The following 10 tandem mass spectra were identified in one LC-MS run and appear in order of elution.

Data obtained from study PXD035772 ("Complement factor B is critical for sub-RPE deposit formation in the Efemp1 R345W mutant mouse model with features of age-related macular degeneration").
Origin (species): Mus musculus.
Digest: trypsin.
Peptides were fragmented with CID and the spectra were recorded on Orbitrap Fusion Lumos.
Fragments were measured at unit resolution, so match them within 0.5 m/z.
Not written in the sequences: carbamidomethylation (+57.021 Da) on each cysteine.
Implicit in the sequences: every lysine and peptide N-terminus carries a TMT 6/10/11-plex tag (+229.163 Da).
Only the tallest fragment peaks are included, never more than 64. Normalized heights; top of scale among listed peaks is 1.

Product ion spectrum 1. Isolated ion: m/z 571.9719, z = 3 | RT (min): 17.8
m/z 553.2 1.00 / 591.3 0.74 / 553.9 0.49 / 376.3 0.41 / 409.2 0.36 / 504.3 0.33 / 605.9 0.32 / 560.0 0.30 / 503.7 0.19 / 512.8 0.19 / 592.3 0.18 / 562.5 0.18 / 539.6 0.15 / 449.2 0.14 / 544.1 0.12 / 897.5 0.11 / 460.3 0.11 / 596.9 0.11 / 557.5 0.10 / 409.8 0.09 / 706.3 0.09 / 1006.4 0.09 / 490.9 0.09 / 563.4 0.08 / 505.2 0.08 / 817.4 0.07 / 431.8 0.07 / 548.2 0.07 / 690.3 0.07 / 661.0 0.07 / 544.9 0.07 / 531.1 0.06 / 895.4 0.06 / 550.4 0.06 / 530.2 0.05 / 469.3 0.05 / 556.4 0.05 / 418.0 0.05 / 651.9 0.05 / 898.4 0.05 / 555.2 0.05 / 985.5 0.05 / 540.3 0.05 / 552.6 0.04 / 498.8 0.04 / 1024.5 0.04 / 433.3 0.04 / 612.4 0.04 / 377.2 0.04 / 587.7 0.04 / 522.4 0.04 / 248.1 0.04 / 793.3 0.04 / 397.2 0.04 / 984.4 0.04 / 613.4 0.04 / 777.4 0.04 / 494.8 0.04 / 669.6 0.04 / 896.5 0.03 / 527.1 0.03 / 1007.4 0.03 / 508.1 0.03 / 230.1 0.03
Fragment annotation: {"376.3": "y1 +K", "504.3": "y2 +Q", "591.3": "y3 +S", "777.4": "y5 +SV", "540.3": "y9++", "612.4": "y11++ +GS", "548.2": "b4", "706.3": "b6 +SA", "793.3": "b7 +S", "397.2": "b7++", "469.3": "b9++ +SG", "1024.5": "b10 +S", "512.8": "b10++", "562.5": "b11++ +V", "605.9": "b12++ +S", "817.4": "y6-NH3", "460.3": "b9-H2O++", "1006.4": "b10-H2O", "503.7": "b10-H2O++", "553.2": "b11-H2O++", "596.9": "b12-H2O++", "377.2": "y1 isotope", "505.2": "y2 isotope", "592.3": "y3 isotope", "1007.4": "b10-H2O isotope"}
Likeliest peptide: SSSGSASSGSVSQK 99%
Modifications: only the fixed ones; Precursor mass error: -0.5 ppm; Matched intensity: 58%; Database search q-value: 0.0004

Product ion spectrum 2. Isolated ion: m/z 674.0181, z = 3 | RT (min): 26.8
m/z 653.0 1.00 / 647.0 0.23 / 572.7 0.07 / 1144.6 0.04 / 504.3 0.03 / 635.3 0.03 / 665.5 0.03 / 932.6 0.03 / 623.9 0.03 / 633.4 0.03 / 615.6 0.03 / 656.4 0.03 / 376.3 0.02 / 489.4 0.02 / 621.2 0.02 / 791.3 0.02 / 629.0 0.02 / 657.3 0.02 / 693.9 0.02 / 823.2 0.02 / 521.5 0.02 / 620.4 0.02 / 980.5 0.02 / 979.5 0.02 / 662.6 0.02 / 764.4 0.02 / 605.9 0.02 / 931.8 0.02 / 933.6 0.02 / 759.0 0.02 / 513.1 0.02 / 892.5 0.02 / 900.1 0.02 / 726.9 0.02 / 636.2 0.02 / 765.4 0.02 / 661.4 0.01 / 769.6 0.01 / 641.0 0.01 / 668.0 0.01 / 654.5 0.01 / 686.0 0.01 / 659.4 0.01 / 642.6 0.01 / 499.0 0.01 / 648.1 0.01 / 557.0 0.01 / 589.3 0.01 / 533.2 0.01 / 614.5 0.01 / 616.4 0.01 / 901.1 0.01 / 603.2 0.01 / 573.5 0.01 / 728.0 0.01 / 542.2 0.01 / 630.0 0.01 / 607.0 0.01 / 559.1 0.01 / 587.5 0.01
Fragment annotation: {"376.3": "y1 +K", "504.3": "y2 +Q", "635.3": "y3 +M", "615.6": "y8++", "791.3": "b4", "521.5": "b6++ +LH", "629.0": "b8++ +SQ", "636.2": "y3 isotope"}
Likeliest peptide: RM(ox)EELHSQEMQK 90%
Modifications: oxidation on M2; Precursor mass error: +2.0 ppm; Matched intensity: 8%; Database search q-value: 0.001

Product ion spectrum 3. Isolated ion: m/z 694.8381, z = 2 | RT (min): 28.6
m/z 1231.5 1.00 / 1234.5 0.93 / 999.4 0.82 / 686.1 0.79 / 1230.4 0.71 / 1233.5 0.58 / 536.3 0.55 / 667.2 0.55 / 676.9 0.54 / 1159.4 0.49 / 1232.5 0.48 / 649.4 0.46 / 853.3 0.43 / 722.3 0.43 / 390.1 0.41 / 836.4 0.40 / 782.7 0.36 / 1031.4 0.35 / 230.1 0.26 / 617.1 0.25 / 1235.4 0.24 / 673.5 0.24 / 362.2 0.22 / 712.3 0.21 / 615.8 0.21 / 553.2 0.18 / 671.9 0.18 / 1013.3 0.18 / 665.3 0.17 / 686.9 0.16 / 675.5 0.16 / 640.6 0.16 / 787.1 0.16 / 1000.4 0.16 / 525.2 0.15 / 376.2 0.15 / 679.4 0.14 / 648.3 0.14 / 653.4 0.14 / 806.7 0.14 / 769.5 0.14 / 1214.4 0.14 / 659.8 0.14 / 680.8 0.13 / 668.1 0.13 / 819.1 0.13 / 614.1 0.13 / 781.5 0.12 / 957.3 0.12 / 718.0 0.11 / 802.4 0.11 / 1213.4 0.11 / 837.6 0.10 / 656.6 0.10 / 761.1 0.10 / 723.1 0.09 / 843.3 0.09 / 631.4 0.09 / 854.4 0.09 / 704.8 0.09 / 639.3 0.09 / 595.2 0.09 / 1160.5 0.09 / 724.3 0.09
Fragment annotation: {"376.2": "y1 +K", "536.3": "y2 +C", "665.3": "y3 +E", "722.3": "y4 +G", "836.4": "y5 +N", "999.4": "y6 +Y", "390.1": "b1 +C", "553.2": "b2 +Y", "667.2": "b3 +N", "853.3": "b5 +GE", "1013.3": "b6 +C", "648.3": "y3-NH3", "362.2": "a1", "525.2": "a2", "639.3": "a3", "686.1": "precursor-H2O++", "668.1": "b3 isotope", "854.4": "b5 isotope", "1000.4": "y6 isotope"}
Likeliest peptide: CYNGECK 99%
Modifications: only the fixed ones; Precursor mass error: -1.0 ppm; Matched intensity: 36%; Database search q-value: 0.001

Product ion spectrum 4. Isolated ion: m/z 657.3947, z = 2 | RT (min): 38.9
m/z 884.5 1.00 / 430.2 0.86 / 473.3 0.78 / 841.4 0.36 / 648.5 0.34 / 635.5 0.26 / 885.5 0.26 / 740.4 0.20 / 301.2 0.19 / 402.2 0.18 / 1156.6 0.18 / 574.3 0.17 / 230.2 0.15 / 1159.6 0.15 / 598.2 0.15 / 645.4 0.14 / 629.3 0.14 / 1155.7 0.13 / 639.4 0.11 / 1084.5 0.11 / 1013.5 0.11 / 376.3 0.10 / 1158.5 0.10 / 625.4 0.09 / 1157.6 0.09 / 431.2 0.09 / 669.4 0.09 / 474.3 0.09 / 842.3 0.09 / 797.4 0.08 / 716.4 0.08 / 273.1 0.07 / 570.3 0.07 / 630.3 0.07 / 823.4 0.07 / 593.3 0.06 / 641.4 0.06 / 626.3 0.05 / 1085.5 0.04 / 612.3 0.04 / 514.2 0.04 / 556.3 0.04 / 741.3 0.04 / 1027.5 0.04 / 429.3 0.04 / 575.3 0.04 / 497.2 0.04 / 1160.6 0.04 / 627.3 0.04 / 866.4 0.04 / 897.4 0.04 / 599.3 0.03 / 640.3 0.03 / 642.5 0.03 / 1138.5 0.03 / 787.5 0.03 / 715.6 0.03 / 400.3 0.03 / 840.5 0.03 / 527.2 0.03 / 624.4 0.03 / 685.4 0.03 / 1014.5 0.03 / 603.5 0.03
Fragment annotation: {"376.3": "y1 +K", "473.3": "y2 +P", "574.3": "y3 +T", "645.4": "y4 +A", "716.4": "y5 +A", "787.5": "y6 +A", "884.5": "y7 +P", "1013.5": "y8 +E", "301.2": "b1 +A", "430.2": "b2 +E", "527.2": "b3 +P", "598.2": "b4 +A", "669.4": "b5 +A", "740.4": "b6 +A", "841.4": "b7 +T", "556.3": "y3-H2O", "823.4": "b7-H2O", "273.1": "a1", "402.2": "a2", "570.3": "a4", "641.4": "a5", "648.5": "precursor-H2O++", "431.2": "b2 isotope", "474.3": "y2 isotope", "575.3": "y3 isotope", "599.3": "b4 isotope", "741.3": "b6 isotope", "842.3": "b7 isotope", "885.5": "y7 isotope", "1014.5": "y8 isotope"}
Likeliest peptide: AEPAAATPK 99%
Modifications: only the fixed ones; Precursor mass error: -0.6 ppm; Matched intensity: 70%; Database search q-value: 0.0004

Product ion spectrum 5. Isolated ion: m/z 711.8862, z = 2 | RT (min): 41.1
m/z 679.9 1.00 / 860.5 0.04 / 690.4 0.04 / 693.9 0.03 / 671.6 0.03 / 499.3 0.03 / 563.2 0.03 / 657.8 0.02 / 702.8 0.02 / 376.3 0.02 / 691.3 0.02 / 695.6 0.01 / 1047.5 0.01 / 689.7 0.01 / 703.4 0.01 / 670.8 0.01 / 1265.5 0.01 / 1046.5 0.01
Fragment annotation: {"376.3": "y1 +K", "860.5": "y5", "563.2": "b3 +M(ox)AD", "691.3": "b4 +Q", "1047.5": "b7 +NLE"}
Likeliest peptide: M(ox)ADQNLEK 90%
Modifications: oxidation on M1; Precursor mass error: -0.8 ppm; Matched intensity: 9%; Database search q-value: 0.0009

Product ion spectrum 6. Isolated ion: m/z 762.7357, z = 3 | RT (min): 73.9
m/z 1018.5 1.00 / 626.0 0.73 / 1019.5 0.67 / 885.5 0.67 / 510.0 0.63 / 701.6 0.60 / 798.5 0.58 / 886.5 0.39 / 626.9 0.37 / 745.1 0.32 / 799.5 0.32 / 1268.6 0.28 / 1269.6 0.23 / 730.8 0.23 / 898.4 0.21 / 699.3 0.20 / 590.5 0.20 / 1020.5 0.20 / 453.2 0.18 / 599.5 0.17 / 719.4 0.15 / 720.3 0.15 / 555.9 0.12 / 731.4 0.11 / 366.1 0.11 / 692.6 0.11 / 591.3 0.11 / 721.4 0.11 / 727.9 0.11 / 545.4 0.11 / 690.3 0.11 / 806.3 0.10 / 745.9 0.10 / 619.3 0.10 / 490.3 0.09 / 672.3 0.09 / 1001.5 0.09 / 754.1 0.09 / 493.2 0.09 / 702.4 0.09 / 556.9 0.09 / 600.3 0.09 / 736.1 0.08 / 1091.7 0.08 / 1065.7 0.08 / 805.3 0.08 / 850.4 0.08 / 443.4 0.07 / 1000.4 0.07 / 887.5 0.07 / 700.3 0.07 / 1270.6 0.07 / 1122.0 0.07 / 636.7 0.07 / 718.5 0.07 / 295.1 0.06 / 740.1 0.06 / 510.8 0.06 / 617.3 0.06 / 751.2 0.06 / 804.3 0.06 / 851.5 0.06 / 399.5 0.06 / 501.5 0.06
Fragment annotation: {"490.3": "y2 +NK", "619.3": "y3 +E", "690.3": "y4 +A", "850.4": "y5 +C", "1018.5": "y7 +PA", "510.0": "y7++", "545.4": "y8++ +A", "701.6": "y11++ +PQS", "745.1": "y12++ +S", "699.3": "b5", "798.5": "b6 +V", "885.5": "b7 +S", "555.9": "b9++ +PQ", "599.5": "b10++ +S", "1268.6": "b11 +A", "719.4": "b13++ +PA", "672.3": "y4-H2O", "1000.4": "y7-H2O", "1001.5": "y7-NH3", "590.5": "b10-H2O++", "626.0": "b11-H2O++", "700.3": "b5 isotope", "799.5": "b6 isotope", "886.5": "b7 isotope", "1019.5": "y7 isotope", "1269.6": "b11 isotope"}
Likeliest peptide: NAGQVVSPQSAPACAENK 99%
Modifications: only the fixed ones; Precursor mass error: +0.6 ppm; Matched intensity: 67%; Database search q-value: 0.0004

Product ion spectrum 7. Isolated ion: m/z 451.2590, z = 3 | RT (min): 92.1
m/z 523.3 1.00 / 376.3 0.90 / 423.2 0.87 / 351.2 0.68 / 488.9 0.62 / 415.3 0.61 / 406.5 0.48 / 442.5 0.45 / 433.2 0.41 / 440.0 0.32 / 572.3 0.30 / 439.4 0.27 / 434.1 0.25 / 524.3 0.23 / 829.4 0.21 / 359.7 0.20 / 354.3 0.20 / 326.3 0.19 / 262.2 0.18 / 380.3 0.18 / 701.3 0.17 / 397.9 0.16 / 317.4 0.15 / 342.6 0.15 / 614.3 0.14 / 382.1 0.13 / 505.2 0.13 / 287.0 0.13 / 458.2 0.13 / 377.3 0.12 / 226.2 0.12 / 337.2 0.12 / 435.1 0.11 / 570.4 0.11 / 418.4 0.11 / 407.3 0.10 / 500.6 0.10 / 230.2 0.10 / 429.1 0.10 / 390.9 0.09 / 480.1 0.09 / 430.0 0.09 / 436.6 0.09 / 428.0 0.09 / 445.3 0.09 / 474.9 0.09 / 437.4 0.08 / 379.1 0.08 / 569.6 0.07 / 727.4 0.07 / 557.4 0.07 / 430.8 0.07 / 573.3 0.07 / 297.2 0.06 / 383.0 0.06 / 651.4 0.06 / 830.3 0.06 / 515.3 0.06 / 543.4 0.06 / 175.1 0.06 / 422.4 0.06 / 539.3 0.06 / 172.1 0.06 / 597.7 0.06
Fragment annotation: {"376.3": "y1 +K", "523.3": "y2 +F", "262.2": "y2++", "651.4": "y3 +Q", "326.3": "y3++", "390.9": "y4++ +E", "458.2": "b2 +DL", "572.3": "b3 +N", "701.3": "b4 +E", "351.2": "b4++", "829.4": "b5 +Q", "415.3": "b5++", "488.9": "b6++ +F", "406.5": "b5-H2O++", "445.3": "precursor-H2O+++", "377.3": "y1 isotope", "524.3": "y2 isotope", "573.3": "b3 isotope", "830.3": "b5 isotope"}
Likeliest peptide: DLNEQFK 95%
Modifications: only the fixed ones; Precursor mass error: +0.2 ppm; Matched intensity: 49%; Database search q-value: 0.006

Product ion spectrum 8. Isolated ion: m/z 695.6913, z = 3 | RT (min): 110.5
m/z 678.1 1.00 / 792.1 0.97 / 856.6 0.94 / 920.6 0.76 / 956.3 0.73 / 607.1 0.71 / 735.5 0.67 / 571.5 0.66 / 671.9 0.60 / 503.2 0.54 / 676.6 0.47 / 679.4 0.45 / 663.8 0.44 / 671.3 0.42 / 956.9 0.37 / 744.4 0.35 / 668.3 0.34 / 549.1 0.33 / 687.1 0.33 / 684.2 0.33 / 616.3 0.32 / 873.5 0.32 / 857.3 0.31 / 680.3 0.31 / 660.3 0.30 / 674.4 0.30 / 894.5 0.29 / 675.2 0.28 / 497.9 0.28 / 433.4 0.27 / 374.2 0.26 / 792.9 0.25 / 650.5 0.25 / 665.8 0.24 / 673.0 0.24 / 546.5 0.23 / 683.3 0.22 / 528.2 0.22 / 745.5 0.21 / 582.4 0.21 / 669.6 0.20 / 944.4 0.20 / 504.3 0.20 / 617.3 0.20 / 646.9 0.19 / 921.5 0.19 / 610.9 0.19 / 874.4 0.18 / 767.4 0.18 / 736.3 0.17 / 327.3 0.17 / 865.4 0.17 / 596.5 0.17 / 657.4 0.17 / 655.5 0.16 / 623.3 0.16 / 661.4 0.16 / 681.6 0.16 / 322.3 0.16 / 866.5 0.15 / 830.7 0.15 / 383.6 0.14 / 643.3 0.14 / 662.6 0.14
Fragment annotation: {"374.2": "y3 +QAR", "503.2": "y4 +E", "616.3": "y5 +L", "744.4": "y6 +Q", "873.5": "y7 +E", "944.4": "y8 +A", "546.5": "y9++ +M(ox)", "610.9": "y10++ +E", "660.3": "y11++ +V", "582.4": "b3 +HSQ", "327.3": "b4++ +A", "865.4": "b6 +LV", "433.4": "b6++", "497.9": "b7++ +E", "571.5": "b8++ +M(ox)", "607.1": "b9++ +A", "671.3": "b10++ +E", "735.5": "b11++ +Q", "792.1": "b12++ +L", "856.6": "b13++ +E", "920.6": "b14++ +Q", "956.3": "b15++ +A", "504.3": "y4 isotope", "745.5": "y6 isotope", "874.4": "y7 isotope"}
Likeliest peptide: HSQALVEM(ox)AEQLEQAR 99%
Modifications: oxidation on M8; Precursor mass error: -0.1 ppm; Matched intensity: 49%; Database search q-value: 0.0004

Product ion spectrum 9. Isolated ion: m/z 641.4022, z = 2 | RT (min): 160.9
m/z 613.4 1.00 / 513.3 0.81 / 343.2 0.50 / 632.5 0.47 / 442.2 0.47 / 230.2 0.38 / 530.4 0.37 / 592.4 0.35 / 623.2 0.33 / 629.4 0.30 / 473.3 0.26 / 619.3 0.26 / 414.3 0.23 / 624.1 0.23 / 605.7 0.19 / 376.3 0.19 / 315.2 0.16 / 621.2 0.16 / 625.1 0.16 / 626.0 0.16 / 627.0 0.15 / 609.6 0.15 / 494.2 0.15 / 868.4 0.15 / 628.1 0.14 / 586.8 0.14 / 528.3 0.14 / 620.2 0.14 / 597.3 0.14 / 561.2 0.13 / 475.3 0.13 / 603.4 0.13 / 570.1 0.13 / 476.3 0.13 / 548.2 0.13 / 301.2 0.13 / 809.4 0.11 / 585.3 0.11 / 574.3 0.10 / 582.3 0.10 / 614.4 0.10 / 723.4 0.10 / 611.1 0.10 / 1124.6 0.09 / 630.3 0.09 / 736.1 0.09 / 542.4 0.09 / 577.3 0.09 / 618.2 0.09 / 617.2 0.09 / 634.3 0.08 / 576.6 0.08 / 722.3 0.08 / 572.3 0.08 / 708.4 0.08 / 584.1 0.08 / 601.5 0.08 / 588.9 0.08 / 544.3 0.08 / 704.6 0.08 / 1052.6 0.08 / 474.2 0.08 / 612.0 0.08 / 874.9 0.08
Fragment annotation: {"376.3": "y1 +K", "473.3": "y2 +P", "574.3": "y3 +T", "868.4": "y5 +FF", "301.2": "b1 +A", "414.3": "b2 +I", "561.2": "b3 +F", "708.4": "b4 +F", "809.4": "b5 +T", "544.3": "b3-NH3", "632.5": "precursor-H2O++", "474.2": "y2 isotope"}
Likeliest peptide: AIFFTPK 90%
Modifications: only the fixed ones; Precursor mass error: +0.0 ppm; Matched intensity: 17%; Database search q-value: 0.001

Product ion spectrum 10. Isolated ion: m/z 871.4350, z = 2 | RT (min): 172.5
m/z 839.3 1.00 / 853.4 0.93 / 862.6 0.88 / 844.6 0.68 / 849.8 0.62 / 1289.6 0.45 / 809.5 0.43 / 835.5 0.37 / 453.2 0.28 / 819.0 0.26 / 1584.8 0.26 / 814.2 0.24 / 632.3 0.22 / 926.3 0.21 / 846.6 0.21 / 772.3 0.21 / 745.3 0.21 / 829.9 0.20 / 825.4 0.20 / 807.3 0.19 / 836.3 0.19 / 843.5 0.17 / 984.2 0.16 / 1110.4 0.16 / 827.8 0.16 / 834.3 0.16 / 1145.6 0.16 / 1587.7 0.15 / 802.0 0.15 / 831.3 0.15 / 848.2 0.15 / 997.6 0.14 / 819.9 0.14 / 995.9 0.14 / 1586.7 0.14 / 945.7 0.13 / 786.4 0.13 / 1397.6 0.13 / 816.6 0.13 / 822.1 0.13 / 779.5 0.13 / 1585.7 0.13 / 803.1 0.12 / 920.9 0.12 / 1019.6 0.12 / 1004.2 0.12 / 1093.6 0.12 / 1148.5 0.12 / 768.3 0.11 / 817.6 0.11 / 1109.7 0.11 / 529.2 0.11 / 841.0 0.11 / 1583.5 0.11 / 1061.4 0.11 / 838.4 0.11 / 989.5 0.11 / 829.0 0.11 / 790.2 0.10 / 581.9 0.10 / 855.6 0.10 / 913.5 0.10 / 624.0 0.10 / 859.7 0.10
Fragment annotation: {"453.2": "y3 +FMR", "768.3": "y6 +SLD", "839.3": "y7 +A", "926.3": "y8 +S", "997.6": "y9 +A", "1110.4": "y10 +L", "1397.6": "y13 +TGE", "632.3": "b4", "745.3": "b5 +L", "816.6": "b6 +A", "1061.4": "b9 +SAS", "1289.6": "b11 +LD", "862.6": "precursor-H2O++"}
Likeliest peptide: DTGELASASLDFMR 99%
Modifications: only the fixed ones; Precursor mass error: -0.1 ppm; Matched intensity: 29%; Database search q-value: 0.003